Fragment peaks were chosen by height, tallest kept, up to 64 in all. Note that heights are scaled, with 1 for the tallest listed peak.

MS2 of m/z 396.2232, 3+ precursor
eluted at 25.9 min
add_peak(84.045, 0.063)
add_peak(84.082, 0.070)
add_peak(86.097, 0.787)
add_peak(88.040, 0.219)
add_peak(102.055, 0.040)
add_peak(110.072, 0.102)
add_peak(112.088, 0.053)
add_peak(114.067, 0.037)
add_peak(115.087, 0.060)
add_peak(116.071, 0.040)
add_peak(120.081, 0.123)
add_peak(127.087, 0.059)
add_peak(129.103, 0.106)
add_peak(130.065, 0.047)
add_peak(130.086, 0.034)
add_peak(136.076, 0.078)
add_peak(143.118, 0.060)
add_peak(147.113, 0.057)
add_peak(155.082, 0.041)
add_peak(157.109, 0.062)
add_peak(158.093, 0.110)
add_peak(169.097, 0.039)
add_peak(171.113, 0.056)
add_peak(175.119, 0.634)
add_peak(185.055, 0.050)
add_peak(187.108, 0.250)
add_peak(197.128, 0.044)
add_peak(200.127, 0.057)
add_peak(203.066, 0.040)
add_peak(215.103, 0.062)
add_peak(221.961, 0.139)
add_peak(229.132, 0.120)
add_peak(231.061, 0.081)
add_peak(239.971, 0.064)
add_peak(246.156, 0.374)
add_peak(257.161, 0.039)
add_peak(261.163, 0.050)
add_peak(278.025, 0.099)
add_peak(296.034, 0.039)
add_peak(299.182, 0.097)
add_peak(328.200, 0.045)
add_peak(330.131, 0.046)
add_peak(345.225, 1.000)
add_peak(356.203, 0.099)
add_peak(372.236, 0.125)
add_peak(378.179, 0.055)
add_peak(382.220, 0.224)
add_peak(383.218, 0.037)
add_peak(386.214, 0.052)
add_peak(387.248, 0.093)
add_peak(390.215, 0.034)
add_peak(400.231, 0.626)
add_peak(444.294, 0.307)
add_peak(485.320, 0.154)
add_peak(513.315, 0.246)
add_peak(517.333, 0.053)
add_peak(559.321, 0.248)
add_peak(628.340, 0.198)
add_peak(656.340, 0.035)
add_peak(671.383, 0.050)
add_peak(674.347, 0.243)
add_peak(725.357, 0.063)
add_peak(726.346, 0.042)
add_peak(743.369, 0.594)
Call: RAATLDDVVAR 0.99
Molecular formula: C49H87N17O17
Share of listed intensity explained: 78%
Bonds covered: 8 of 10
Protein match: Short-chain oxidoreductase (FRAAL4427, Q0RHF9)
Organism: Frankia alni
Measured neutral mass: 1185.648 Da
Labelled peaks: 86.097 L/I immonium; 88.040 D immonium; 112.088 R-NH3 immonium; 143.118 int. VA-CO; 157.109 y1-H2O; 158.093 y1-NH3; 171.113 int. VA; 175.119 y1; 187.108 int. DV-CO; 203.066 int. DD-CO; 215.103 int. DV; 229.132 y2-NH3; 231.061 int. DD; 246.156 y2; 257.161 b5²⁺; 299.182 b3; 328.200 y3-NH3; 330.131 int. DDV; 345.225 y3; 372.236 a4; 382.220 b4-H2O; 400.231 b4; 444.294 y4; 485.320 a5; 513.315 b5; 559.321 y5; 628.340 b6; 656.340 y6-H2O; 674.347 y6; 725.357 b7-H2O; 726.346 b7-NH3; 743.369 b7

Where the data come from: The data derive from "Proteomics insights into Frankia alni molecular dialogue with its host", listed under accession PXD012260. Species of origin: Frankia alni ACN14a. Conditions of this sample: strain: ACN14a. Cleavage enzyme: trypsin. Instrument: Q Exactive.